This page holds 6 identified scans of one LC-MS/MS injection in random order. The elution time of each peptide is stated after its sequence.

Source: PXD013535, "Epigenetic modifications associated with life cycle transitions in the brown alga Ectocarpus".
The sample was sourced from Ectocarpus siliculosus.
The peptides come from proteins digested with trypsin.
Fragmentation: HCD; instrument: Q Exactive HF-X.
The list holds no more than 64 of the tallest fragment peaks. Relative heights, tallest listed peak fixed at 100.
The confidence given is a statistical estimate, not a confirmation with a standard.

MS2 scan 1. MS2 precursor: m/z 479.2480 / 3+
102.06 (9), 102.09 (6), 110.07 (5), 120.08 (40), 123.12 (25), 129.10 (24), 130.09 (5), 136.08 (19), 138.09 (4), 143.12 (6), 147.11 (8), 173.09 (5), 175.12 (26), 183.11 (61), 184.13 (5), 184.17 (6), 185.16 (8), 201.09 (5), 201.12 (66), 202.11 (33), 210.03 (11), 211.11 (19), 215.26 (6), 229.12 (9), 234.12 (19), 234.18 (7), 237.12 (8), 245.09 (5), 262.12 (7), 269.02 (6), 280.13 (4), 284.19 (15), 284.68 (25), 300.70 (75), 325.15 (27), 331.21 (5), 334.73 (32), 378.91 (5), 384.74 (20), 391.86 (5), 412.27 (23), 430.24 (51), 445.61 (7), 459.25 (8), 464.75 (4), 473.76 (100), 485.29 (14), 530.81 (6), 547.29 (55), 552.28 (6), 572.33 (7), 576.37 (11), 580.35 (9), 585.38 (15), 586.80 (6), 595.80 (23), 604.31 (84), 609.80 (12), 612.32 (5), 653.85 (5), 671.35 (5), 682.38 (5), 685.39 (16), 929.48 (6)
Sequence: EVNFSGSDLRGVR (very strong)
Peak annotations: 473.76 = y9^2; 604.31 = y11^2; 300.70 = y5^2; 201.12 = a2; 547.29 = y10^2; 430.24 = y8^2; 120.08 = F immonium; 325.15 = b3-H2O; 175.12 = y1; 595.80 = y11-NH3^2; 234.12 = internal NF-CO; 211.11 = b2-H2O; 102.06 = a1; 229.12 = b2; 262.12 = internal NF; 929.48 = y9-NH3; 331.21 = y3; 653.85 = y12^2; 464.75 = y9-H2O^2
RT (min): 43.2

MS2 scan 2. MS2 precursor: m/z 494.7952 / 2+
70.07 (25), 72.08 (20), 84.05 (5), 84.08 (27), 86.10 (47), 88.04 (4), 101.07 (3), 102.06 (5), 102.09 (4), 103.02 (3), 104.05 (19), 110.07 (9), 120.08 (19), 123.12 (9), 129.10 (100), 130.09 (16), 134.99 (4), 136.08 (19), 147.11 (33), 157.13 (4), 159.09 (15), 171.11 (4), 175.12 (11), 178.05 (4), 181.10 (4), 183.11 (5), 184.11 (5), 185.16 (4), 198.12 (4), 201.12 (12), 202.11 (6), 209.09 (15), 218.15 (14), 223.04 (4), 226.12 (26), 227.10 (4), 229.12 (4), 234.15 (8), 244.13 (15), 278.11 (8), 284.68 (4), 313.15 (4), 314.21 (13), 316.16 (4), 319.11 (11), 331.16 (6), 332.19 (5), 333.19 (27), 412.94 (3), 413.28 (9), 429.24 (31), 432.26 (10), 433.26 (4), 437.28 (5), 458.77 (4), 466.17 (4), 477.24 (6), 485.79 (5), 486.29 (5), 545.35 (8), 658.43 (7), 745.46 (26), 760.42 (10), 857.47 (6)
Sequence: DKSIIVWK (very strong)
Peak annotations: 129.10 = y1-H2O; 86.10 = L/I immonium; 147.11 = y1; 84.08 = K-NH3 immonium; 333.19 = y2; 226.12 = b2-H2O; 745.46 = y6; 72.08 = V immonium; 130.09 = y1-NH3; 159.09 = W immonium; 244.13 = b2; 314.21 = internal SII; 432.26 = y3; 413.28 = internal SIIV; 545.35 = y4; 658.43 = y5; 331.16 = b3; 486.29 = p-NH3^2; 485.79 = p-H2O^2; 437.28 = y7^2; 227.10 = b2-NH3; 316.16 = y2-NH3; 313.15 = b3-H2O; 88.04 = a1
RT (min): 46.0

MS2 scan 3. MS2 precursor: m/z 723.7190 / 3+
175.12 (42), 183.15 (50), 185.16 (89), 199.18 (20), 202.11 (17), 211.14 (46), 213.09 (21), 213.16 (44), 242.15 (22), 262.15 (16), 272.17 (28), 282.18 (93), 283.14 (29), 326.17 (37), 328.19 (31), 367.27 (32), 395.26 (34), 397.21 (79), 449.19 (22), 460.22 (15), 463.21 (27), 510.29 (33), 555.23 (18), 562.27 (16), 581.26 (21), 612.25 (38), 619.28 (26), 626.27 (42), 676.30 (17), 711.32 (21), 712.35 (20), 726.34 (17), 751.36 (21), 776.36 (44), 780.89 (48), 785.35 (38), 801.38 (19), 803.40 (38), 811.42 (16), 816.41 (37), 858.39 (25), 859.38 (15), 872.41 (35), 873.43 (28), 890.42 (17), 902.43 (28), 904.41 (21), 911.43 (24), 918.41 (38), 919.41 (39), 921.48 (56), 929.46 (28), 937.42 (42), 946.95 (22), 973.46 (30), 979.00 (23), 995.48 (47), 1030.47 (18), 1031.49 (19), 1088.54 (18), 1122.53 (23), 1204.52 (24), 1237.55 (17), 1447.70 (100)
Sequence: VLDPLAIPIDGKGEATSTESR (very strong)
Peak annotations: 1447.70 = y14; 282.18 = internal PLA; 185.16 = a2; 397.21 = internal DPLA; 921.48 = y18^2; 780.89 = y15^2; 213.16 = b2; 175.12 = y1; 937.42 = y9; 919.41 = y9-H2O; 816.41 = y16^2; 326.17 = internal LDP; 395.26 = internal PLAI; 328.19 = b3; 619.28 = y12^2; 979.00 = y19^2; 1122.53 = y11; 751.36 = y7; 1237.55 = y12; 262.15 = y2
RT (min): 65.6

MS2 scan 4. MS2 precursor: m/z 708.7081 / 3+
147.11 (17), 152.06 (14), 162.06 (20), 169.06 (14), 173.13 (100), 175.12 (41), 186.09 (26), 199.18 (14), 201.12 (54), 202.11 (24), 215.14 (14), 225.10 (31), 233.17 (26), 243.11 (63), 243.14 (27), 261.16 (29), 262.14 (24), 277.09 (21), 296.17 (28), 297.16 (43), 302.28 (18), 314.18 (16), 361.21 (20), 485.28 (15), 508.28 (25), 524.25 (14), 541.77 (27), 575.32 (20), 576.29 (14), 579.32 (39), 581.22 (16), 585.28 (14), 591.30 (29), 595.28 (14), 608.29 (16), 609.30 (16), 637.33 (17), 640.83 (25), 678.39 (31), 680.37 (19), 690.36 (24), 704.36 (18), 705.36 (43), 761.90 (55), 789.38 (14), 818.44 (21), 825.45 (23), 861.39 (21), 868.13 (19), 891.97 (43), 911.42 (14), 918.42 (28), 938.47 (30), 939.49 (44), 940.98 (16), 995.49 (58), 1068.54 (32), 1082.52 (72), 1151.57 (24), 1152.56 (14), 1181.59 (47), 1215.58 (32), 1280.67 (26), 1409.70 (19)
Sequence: ANGVFLLEVVSGPHEGETLR (very strong)
Peak annotations: 1082.52 = y10; 243.11 = b3; 995.49 = y9; 761.90 = y14^2; 1181.59 = y11; 891.97 = y16^2; 705.36 = y13^2; 175.12 = y1; 225.10 = b3-H2O; 938.47 = y8; 591.30 = y11^2; 541.77 = y10^2; 186.09 = b2; 1280.67 = y12; 640.83 = y12^2; 818.44 = y15^2; 575.32 = y5; 1409.70 = y13; 704.36 = y6; 169.06 = b2-NH3
RT (min): 75.0

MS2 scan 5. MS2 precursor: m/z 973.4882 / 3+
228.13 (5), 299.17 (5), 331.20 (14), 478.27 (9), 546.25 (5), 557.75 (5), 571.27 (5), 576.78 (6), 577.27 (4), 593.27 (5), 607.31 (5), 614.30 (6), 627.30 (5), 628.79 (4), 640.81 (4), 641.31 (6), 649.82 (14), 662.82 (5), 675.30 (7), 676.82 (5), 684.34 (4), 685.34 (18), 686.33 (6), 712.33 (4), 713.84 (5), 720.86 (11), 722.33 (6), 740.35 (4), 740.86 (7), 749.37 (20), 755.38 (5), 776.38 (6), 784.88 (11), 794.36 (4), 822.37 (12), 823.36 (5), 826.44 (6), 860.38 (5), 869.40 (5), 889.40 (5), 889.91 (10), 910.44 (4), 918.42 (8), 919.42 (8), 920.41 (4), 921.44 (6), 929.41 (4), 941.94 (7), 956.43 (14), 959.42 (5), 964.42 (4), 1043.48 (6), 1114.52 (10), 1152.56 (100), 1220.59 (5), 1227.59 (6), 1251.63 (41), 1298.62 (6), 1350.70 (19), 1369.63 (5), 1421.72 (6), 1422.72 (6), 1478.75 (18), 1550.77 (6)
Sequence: GQGETAADKNAALAAAGAVVPVSFDEFPSK (very strong)
Peak annotations: 1152.56 = y10; 1251.63 = y11; 749.37 = b17^2; 1350.70 = y12; 685.34 = b15^2; 1478.75 = y14; 331.20 = y3; 956.43 = y8; 649.82 = b14^2; 720.86 = b16^2; 784.88 = b18^2; 1114.52 = b12; 478.27 = y4; 740.86 = b17-NH3^2; 675.30 = internal PVSFDE; 1227.59 = b13; 614.30 = b13^2; 1043.48 = b11; 1550.77 = b18-H2O; 1422.72 = b16-H2O; 576.78 = y10^2; 776.38 = b18-NH3^2; 1298.62 = b14; 722.33 = y6; 1421.72 = y13; 641.31 = b14-NH3^2; 869.40 = y7; 607.31 = y5; 676.82 = b15-NH3^2; 299.17 = internal AGAV; 228.13 = internal GAV; 557.75 = b12^2; 740.35 = b17-H2O^2; 712.33 = b16-NH3^2; 640.81 = b14-H2O^2
RT (min): 77.9

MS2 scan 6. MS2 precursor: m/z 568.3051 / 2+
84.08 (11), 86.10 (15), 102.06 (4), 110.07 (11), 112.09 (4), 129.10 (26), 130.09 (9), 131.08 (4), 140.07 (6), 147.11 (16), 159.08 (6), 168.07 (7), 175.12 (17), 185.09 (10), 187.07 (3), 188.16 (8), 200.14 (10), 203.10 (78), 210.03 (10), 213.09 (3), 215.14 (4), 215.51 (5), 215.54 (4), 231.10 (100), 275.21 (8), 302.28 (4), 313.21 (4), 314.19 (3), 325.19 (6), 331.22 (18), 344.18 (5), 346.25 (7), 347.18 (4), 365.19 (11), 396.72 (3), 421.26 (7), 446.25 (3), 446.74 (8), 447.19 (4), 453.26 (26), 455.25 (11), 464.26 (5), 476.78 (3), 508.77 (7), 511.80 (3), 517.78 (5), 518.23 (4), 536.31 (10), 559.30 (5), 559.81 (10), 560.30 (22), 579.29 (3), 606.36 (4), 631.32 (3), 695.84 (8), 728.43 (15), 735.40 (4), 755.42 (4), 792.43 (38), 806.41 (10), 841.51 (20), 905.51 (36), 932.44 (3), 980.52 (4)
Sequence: TELGEM(+15.99)IAKK (very strong)
Peak annotations: 231.10 = b2; 203.10 = a2; 792.43 = y7; 905.51 = y8; 453.26 = y8^2; 129.10 = y1-H2O; 841.51 = y8-CH4SO; 147.11 = y1; 86.10 = L/I immonium; 728.43 = y7-CH4SO; 84.08 = K-NH3 immonium; 536.31 = p-CH4SO^2; 200.14 = internal AK; 130.09 = y1-NH3; 275.21 = y2; 508.77 = y9-H2O^2; 346.25 = y3; 421.26 = y8-CH4SO^2; 159.08 = internal GE-CO; 344.18 = b3; 517.78 = y9^2; 559.30 = p-H2O^2; 447.19 = internal LGEM(+15.99); 735.40 = y6; 606.36 = y5; 102.06 = E immonium; 396.72 = y7^2; 213.09 = b2-H2O; 187.07 = internal GE
RT (min): 25.5